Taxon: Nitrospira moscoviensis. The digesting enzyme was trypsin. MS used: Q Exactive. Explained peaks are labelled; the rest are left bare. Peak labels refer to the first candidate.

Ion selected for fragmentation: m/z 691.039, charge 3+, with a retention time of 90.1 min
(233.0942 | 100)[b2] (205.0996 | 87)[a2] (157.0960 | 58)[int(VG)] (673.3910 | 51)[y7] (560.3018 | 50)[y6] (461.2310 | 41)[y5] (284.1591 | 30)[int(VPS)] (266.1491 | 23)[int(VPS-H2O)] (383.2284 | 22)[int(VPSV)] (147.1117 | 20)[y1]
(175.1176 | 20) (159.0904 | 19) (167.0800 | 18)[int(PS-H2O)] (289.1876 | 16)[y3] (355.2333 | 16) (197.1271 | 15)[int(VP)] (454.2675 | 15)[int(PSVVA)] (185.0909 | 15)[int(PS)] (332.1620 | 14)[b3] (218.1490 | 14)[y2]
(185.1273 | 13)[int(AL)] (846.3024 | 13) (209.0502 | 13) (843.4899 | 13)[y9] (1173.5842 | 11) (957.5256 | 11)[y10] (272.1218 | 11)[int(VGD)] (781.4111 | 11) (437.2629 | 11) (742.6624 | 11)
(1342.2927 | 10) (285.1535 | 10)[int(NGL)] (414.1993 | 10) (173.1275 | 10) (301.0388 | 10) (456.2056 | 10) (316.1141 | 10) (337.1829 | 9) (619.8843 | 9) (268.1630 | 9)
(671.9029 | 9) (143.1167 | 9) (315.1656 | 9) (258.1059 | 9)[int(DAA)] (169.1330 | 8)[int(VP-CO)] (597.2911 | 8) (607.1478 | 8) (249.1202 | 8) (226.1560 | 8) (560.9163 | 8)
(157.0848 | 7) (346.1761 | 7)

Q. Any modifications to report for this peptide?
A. No, there is none to report.

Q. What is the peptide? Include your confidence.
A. TMVPSVVALTDNGLIVGDAAK
Estimated probability: 99%

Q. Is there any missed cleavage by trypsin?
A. None present.

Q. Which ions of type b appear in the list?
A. b2 and b3.